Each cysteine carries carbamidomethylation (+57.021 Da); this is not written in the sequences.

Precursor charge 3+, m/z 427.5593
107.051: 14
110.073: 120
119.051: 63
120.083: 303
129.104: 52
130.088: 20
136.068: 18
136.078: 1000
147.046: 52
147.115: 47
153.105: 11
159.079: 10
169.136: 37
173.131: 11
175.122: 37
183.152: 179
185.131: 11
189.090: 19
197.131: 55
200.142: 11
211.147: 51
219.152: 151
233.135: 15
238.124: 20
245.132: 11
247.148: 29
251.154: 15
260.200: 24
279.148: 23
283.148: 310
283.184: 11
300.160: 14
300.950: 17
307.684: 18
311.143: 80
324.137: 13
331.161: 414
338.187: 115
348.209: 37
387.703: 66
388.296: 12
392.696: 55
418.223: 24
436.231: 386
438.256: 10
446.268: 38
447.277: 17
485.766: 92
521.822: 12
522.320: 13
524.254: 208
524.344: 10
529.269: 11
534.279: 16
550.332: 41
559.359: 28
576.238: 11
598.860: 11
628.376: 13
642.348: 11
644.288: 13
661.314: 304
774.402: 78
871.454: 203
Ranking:
- YFVPIHGEYR: confident
Mods: none; Matched intensity: 85%; Bonds covered: 7 of 9; Protein match: Ribonuclease J (rnjB, A0A1D2KR52); Location: 387-396; Taxon: Brochothrix thermosphacta; Order not shown by the fragments: Y1-F2, G7-E8
Fragment matches: {"110.07": "immonium H", "120.08": "immonium F", "136.08": "immonium Y", "169.14": "int VP-CO", "175.12": "y1", "183.15": "int PI-CO", "197.13": "int VP", "211.15": "int PI", "219.15": "int FV-CO", "247.15": "int FV", "251.15": "int IH", "283.15": "a2", "311.14": "b2", "324.14": "int HGE", "331.16": "y5(2+)", "338.19": "y2", "348.21": "int PIH", "387.70": "y6(2+)", "436.23": "y7(2+)", "447.28": "int VPIH", "485.77": "y8(2+)", "524.25": "y4", "534.28": "int PIHGE", "644.29": "y5-NH3", "661.31": "y5", "774.40": "y6", "871.45": "y7"}

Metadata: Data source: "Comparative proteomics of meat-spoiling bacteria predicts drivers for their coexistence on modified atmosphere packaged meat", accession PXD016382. Sample details: material: bacterial cells; medium: meat simulation medium; time: exponential growth phase. The peptides result from digestion with trypsin. Instrument: Q Exactive HF-X (fragmentation by HCD).